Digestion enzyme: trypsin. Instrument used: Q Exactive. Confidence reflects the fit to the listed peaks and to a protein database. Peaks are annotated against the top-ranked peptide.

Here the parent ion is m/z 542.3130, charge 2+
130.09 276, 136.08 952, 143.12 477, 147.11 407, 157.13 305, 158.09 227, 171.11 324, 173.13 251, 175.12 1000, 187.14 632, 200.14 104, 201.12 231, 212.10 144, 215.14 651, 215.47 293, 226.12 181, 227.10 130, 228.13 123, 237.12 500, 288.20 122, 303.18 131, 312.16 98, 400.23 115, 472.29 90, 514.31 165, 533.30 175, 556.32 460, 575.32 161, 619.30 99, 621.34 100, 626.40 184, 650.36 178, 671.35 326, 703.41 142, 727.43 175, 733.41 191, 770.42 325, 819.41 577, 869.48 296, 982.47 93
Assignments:
y1 +R 175.12
y2 +Q 303.18
y3 +P 400.23
y5 +GV 556.32
y6 +N[+0.9840] 671.35
y7 +V 770.42
y8 +V 869.48
b2 +TL 215.14
y1-NH3 158.09
a2 187.14
Putative peptide: TLVVN[+0.9840]GVPQR
Confidence: very strong, 99%
Formula: C47H82N14O15 | Calculated monoisotopic mass: 1082.6084 Da | Share of listed intensity explained: 36% | Backbone bonds with an ion: 7 of 9 | Measured neutral mass: 1082.611 Da | Order taken from the database: T1-L2, G6-V7